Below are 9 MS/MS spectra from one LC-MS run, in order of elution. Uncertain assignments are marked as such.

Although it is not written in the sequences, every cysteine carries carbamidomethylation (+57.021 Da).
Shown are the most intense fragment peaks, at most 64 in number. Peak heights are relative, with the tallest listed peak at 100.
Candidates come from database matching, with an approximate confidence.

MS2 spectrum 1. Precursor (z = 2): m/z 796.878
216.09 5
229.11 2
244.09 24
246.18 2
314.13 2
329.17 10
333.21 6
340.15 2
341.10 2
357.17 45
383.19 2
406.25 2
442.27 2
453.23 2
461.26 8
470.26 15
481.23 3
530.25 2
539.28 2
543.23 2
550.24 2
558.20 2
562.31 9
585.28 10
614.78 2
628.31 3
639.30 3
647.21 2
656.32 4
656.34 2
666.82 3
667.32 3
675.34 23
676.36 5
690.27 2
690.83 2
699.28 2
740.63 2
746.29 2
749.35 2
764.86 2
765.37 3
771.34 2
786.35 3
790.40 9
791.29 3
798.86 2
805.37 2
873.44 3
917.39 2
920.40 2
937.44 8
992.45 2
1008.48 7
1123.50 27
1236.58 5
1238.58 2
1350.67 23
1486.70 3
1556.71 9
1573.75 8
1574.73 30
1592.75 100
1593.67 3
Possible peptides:
  NELLDAM(ox)NNTGASVK [99%]
Share of listed intensity explained: 71%
Backbone bonds with an ion: 11 of 14
Measured neutral mass: 1591.741 Da
Labelled peaks: 244.09 b2, 246.18 y2, 329.17 a3, 333.21 y3, 340.15 b3-NH3, 357.17 b3, 442.27 a4, 453.23 b4-NH3, 461.26 y5, 470.26 b4, 562.31 y6, 585.28 b5, 639.30 b6-NH3, 656.32 b6, 666.82 y13-NH3++, 667.32 y13-NH3++ isotope, 675.34 y13++, 676.36 y7, 790.40 y8, 873.44 y9-CH4SO, 917.39 b8, 920.40 y9-NH3, 937.44 y9, 1008.48 y10, 1123.50 y11, 1236.58 y12, 1592.75 precursor

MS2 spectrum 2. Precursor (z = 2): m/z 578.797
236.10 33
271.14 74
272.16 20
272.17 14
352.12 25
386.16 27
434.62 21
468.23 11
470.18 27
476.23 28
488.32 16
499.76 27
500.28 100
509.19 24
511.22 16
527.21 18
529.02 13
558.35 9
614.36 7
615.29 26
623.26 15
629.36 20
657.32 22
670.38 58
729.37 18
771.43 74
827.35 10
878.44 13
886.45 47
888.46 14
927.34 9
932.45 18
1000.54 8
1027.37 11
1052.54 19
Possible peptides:
  NGVDTGILDPR [99%]
Share of listed intensity explained: 54%
Backbone bonds with an ion: 5 of 10
Measured neutral mass: 1155.579 Da
Labelled peaks: 271.14 b3, 272.16 internal TGI, 272.17 y2, 386.16 b4, 470.18 b5-NH3, 500.28 y4, 527.21 b6-NH3, 657.32 b7, 670.38 y6, 771.43 y7, 886.45 y8

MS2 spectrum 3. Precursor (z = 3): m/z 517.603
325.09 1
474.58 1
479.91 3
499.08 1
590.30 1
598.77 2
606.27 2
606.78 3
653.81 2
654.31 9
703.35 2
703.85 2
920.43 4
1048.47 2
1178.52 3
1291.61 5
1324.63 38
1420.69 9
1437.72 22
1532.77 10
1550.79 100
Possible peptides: none found
Measured neutral mass: 1549.787 Da

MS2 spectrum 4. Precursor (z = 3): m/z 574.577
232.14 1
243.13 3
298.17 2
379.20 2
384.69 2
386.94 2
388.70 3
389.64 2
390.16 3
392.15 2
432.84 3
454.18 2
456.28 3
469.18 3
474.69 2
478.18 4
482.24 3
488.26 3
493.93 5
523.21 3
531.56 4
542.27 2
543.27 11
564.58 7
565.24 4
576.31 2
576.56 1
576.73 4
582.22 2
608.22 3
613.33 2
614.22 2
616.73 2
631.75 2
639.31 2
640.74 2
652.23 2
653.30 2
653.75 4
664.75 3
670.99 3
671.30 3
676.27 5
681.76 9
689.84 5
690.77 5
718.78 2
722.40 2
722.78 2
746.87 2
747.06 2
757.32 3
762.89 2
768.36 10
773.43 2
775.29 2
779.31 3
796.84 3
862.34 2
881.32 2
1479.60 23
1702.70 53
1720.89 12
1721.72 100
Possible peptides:
  ELVTGEEASPEYFGR with a calcium ion in place of two protons (+37.947 Da); the site is not settled [90%]
Measured neutral mass: 1720.709 Da
Labelled peaks: 232.14 y2, 243.13 b2, 379.20 y3, 384.69 y6++, 531.56 y14+++, 542.27 y4, 631.75 y11-NH3++, 653.30 y5-H2O, 671.30 y5, 681.76 y12-H2O++, 690.77 y12++, 768.36 y6, 796.84 y14++, 1479.60 y13, 1721.72 precursor

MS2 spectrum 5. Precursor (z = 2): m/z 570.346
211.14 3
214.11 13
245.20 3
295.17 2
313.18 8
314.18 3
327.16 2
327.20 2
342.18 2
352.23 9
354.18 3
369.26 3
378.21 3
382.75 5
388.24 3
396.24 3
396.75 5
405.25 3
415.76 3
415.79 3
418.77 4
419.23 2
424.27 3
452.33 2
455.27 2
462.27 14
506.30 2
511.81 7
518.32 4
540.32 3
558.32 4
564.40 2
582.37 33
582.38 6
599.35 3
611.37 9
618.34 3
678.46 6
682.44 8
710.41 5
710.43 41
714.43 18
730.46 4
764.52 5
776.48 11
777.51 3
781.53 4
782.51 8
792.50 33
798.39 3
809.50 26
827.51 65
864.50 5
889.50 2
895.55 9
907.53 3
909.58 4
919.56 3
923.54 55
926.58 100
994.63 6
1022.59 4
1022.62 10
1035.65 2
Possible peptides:
  NVVLRPLMVV [99%]
Share of listed intensity explained: 55%
Backbone bonds with an ion: 7 of 9
Measured neutral mass: 1138.677 Da
Labelled peaks: 214.11 b2, 295.17 b3-H2O, 313.18 b3, 369.26 internal VLR, 388.24 b7-NH3++, 396.75 b7++, 455.27 y8-NH3++, 462.27 b8++, 511.81 b9++, 558.32 y5, 582.38 b5, 714.43 y6, 792.50 b7, 827.51 y7, 923.54 b8, 926.58 y8, 1022.62 b9

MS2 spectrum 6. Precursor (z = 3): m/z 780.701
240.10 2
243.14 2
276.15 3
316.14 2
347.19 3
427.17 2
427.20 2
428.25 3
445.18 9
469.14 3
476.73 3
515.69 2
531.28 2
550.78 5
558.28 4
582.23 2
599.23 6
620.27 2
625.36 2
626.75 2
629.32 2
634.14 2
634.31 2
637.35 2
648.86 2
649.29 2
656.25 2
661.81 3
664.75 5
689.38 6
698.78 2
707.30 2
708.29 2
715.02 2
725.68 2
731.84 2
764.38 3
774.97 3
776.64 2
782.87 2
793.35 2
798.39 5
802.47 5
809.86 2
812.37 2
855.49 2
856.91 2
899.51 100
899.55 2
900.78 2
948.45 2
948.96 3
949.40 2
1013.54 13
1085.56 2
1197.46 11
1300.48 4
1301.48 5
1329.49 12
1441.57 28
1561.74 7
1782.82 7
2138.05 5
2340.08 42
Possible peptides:
  SDIEIAQECEMLPITQIAEK and a sodium ion in place of a proton (+21.982 Da), position not fixed by the fragments [90%]
Measured neutral mass: 2339.081 Da
Labelled peaks: 276.15 y2, 316.14 b3, 347.19 y3, 445.18 b4, 558.28 b5, 629.32 b6, 689.38 y6, 802.47 y7, 899.51 y8, 948.45 y16++, 948.96 y16++ isotope, 1197.46 b10, 1441.57 b12, 1782.82 y15, 2138.05 y18, 2340.08 precursor

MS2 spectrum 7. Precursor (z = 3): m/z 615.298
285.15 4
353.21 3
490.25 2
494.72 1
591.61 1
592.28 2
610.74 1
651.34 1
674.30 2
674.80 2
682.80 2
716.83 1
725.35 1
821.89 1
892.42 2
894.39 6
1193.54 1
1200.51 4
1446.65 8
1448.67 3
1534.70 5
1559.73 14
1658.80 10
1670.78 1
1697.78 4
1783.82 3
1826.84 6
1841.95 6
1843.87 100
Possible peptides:
  ANVLVFPDLDAGNIGYK with a calcium ion in place of two protons (+37.947 Da) (unlocalised) [90%]
Measured neutral mass: 1842.872 Da
Labelled peaks: 285.15 b3, 494.72 y9++, 651.34 y6, 674.30 y12++, 674.80 y12++ isotope, 1193.54 b11, 1200.51 y11, 1446.65 y13, 1534.70 b15, 1559.73 y14, 1658.80 y15, 1697.78 b16, 1843.87 precursor

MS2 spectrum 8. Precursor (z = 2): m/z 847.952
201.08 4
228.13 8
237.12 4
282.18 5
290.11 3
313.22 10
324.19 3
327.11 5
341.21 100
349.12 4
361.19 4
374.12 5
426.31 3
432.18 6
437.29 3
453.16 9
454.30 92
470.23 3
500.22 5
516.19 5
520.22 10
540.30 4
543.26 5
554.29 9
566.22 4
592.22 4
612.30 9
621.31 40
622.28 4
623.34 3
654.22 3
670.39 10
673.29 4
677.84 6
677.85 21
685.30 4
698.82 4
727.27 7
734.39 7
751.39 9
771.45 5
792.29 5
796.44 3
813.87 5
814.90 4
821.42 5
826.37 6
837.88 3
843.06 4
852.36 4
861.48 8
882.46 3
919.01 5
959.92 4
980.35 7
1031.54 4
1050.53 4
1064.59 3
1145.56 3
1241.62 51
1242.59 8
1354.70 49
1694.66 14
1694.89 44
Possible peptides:
  NLLLPDEETPVIWR [65%]
  another sequence or form [35%]
Measured neutral mass: 1693.889 Da
Labelled peaks: 313.22 a3, 324.19 b3-NH3, 341.21 b3, 454.30 b4, 612.30 y10-H2O++, 621.31 y10++, 670.39 y5, 677.85 y11++, 734.39 y12++, 771.45 y6, 1241.62 y10, 1354.70 y11

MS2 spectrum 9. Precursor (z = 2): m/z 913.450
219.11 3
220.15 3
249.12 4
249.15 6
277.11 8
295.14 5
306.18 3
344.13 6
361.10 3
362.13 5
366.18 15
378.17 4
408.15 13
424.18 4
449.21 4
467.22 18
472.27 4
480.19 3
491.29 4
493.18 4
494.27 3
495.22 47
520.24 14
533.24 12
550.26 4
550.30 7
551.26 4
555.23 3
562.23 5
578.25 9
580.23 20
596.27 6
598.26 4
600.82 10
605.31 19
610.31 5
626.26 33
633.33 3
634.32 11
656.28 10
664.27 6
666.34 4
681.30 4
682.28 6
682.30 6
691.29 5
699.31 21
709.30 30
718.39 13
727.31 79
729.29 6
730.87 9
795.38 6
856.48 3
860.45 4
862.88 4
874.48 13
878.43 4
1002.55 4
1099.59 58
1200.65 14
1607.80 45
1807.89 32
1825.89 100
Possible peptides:
  AFFEMTPQGVIDE(me)ISK [65%]
  AFFEMTPQGVID(me)EISK [20%]
  another sequence or form [15%]
The fragments leave the site open.
Measured neutral mass: 1824.885 Da
Labelled peaks for the leading candidate: 295.14 internal FF, 344.13 internal EMT-H2O, 362.13 internal EMT, 366.18 b3, 424.18 internal FFE, 467.22 a4, 472.27 y4-H2O, 495.22 b4, 550.30 y10++, 555.23 internal FFEM, 598.26 a5, 600.82 y11++, 605.31 y5, 626.26 b5, 666.34 y12++, 709.30 b6-H2O, 718.39 y6, 727.31 b6, 730.87 y13++, 795.38 y14-H2O++, 856.48 y8-H2O, 874.48 y8, 1002.55 y9, 1099.59 y10, 1200.65 y11, 1607.80 y14, 1825.89 precursor

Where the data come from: The proteins underwent trypsin digestion.